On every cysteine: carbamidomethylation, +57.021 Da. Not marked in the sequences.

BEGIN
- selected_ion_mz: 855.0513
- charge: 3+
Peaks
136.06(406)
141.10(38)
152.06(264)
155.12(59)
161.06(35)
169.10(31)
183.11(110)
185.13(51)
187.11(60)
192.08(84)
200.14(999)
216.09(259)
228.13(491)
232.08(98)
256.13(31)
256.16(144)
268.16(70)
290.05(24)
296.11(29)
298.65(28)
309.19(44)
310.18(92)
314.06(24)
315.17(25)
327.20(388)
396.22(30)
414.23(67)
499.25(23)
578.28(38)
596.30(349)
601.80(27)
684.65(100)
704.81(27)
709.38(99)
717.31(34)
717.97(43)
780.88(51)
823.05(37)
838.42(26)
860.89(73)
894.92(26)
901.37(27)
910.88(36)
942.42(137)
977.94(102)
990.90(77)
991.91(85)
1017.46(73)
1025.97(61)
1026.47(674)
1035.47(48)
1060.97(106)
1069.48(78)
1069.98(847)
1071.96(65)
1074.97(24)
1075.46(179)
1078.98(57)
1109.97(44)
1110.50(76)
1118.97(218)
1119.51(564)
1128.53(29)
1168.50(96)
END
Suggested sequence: NLVSPAYCTQES[+79.9663]R[+10.0083]EEIPGGEAR[+10.0083] (prob. 95%)
PTMs: phosphorylation on S12, a heavy SILAC label on R13 and a heavy SILAC label on R22
Formula: C90[13C]12H164N23[15N]8O41PS
Monoisotopic mass: 2562.1325 Da
Mass error: -0.2 ppm
Matched intensity: 71%
From protein: Gamma-taxilin (TXLNG, Q9NUQ3)
What each peak is:
200.14 a(2)+
1069.98 y(19)-H3PO4++
1026.47 y(18)-H3PO4++
1119.51 y(20)-H3PO4++
228.13 b(2)+
327.20 b(3)+
596.30 y(6)+
1118.97 y(19)++
1075.46 y(18)++
256.16 y(2)+
942.42 y(16)-H3PO4++
977.94 y(17)-H3PO4++
709.38 y(7)+
1168.50 y(20)++
310.18 b(3)-NH3+
860.89 y(15)-H3PO4++
268.16 internal-IPG
414.23 b(4)+
187.11 internal-VS
185.13 y(1)+
780.88 y(14)-H3PO4++
309.19 b(3)-H2O+
1109.97 y(19)-H2O++
141.10 internal-PA-CO
578.28 y(6)-H2O+
256.13 internal-SPA
169.10 internal-PA
396.22 b(4)-H2O+
298.65 y(6)++
901.37 y(15)-NH3++
601.80 y(11)-H3PO4++
838.42 y(8)+
499.25 y(5)+

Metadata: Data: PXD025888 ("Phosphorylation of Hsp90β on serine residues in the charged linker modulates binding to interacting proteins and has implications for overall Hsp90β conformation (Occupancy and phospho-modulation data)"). The sample derives from Homo sapiens. MS instrument: Orbitrap Fusion.